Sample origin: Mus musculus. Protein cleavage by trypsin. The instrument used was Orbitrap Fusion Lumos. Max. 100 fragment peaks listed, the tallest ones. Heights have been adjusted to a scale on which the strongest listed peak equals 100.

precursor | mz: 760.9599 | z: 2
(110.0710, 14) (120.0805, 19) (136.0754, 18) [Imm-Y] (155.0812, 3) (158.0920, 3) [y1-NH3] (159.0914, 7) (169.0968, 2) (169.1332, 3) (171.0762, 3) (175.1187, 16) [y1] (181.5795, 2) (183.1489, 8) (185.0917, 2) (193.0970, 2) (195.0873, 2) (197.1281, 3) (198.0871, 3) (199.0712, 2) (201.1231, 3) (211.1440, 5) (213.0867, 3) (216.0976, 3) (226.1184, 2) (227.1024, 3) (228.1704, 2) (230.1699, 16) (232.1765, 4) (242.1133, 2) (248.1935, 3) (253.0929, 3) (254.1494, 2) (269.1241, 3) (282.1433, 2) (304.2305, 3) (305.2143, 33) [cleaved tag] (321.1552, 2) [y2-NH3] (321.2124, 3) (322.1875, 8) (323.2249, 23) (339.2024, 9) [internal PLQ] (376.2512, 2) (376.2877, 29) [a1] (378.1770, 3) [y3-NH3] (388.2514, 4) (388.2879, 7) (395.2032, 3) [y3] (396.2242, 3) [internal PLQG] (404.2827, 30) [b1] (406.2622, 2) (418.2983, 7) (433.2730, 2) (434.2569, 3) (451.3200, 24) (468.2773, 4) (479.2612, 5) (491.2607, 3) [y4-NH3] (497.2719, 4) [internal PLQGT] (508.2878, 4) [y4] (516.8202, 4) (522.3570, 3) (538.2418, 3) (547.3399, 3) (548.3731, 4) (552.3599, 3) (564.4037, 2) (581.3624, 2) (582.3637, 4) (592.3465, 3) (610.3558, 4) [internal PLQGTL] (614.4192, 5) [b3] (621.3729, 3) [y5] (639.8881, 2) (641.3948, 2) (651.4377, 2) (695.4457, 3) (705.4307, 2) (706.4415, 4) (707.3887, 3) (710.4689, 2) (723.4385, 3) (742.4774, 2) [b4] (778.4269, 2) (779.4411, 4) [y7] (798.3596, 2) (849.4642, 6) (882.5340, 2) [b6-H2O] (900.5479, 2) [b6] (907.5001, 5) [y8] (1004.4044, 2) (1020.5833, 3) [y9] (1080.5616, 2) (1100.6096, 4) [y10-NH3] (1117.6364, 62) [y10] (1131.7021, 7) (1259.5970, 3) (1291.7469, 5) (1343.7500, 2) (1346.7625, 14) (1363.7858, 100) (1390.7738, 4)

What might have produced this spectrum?
[+304.2071]-VPLQGTLLGYR
Reliability: very high

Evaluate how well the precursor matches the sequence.
The m/z should be 760.9596 in theory, so the error is +0.4 ppm.

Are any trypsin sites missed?
None present.

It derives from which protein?
Tyrosine-protein kinase receptor UFO (Axl, Q00993), residues 352 to 362.

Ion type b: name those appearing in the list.
b1, b3, b4 and b6.